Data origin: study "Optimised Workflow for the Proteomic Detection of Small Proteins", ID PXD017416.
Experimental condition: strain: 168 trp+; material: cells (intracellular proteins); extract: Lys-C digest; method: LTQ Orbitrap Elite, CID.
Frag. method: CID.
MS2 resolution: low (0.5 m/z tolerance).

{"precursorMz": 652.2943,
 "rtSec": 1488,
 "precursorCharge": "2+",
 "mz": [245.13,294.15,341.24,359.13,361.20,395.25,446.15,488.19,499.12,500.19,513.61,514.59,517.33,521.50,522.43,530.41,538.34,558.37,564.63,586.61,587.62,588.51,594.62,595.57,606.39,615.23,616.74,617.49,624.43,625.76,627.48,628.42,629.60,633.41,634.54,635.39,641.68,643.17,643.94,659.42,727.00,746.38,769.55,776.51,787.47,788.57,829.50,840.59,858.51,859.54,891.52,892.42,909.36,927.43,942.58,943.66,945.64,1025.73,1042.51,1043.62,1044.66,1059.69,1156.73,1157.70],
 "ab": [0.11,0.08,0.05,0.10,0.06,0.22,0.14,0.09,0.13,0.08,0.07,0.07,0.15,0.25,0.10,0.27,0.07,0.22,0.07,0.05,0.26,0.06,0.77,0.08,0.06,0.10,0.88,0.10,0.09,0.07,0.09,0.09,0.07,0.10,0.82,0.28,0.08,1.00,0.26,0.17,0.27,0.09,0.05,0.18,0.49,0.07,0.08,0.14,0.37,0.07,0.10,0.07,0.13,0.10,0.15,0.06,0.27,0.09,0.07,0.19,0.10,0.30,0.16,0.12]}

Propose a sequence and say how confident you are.
DENSAQTYTFK (prob. 99%)

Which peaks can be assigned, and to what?
245.13 → b2+
294.15 → y2+
341.24 → b3-H2O+
359.13 → b3+
395.25 → y3+
446.15 → b4+
499.12 → b5-H2O+
517.33 → b5+
530.41 → y9++
558.37 → y4+
594.62 → y10++
643.17 → precursor-H2O++
659.42 → y5+
746.38 → b7+
769.55 → y6-H2O+
787.47 → y6+
788.57 → y6+ 13C
840.59 → y7-H2O+
858.51 → y7+
859.54 → y7+ 13C
891.52 → b8-H2O+
909.36 → b8+
927.43 → y8-H2O+
945.64 → y8+
1042.51 → y9-NH3+
1059.69 → y9+

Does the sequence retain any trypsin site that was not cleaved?
None were missed.

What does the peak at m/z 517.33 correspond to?
The signal at m/z 517.33 corresponds to b5+, namely the first 5 residues (DENSA), charge 1+.

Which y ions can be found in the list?
y2, y3, y4, y5, y6, y7, y8, y9 and y10.